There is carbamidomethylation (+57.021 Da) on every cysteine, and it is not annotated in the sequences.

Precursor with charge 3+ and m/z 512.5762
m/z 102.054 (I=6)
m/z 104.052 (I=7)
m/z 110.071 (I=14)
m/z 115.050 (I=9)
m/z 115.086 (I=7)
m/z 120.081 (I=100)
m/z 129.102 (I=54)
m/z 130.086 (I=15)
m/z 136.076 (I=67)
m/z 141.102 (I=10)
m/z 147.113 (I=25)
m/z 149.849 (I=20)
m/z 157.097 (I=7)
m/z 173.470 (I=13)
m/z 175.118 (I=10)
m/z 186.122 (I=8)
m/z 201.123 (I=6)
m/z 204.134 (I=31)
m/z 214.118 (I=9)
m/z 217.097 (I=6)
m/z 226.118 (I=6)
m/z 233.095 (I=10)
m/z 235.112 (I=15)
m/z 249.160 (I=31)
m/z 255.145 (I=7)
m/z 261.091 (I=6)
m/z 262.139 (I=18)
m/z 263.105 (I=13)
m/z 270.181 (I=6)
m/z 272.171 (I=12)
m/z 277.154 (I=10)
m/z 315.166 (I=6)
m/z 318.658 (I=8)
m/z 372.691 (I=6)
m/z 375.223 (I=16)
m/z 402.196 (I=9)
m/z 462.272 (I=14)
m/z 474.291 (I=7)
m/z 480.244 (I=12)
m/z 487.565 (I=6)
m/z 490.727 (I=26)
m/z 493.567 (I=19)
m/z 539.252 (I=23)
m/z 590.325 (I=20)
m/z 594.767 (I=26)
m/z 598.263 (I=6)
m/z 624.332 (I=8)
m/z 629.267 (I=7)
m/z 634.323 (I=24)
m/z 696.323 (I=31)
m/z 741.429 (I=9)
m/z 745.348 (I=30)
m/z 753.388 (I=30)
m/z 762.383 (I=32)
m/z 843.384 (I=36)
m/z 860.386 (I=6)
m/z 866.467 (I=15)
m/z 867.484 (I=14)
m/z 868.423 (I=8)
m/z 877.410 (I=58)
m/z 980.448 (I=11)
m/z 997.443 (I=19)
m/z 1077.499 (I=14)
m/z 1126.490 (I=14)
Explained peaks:
147.113	y1+ +K
204.134	y2+ +G
480.244	y4+ +FE
696.323	y6+ +TD
843.384	y7+ +F
980.448	y8+ +H
490.727	y8++
1077.499	y9+ +P
539.252	y9++
129.102	y1-H2O+
130.086	y1-NH3+
186.122	y2-H2O+
315.166	y3-H2O+
594.767	y10-H2O++
598.263	internal PHFTD
102.054	E immonium
110.071	H immonium
120.081	F immonium
Best hit: SK[GG]EPHFTDFEGK
Estimated confidence: 99%
Modified residues: a diglycine remnant of ubiquitin on K2
Theoretical neutral mass: 1534.7052 Da
Precursor mass error: +1.0 ppm
Share of listed intensity explained: 39%
Backbone bonds with an ion: 7 of 11
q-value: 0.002
Taxon: Mus musculus
Measured neutral mass: 1534.707 Da
Peptide ends: one end was not made by the enzyme
Order not shown by the fragments: S1-E3, T7-D8, F9-E10

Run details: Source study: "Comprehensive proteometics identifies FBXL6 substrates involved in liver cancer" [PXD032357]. Material from Mus musculus was analysed. Recorded for this sample: material: liver tissue; health: tumour-adjacent tissue. Protein cleavage by trypsin. These are HCD spectra acquired on Orbitrap Fusion.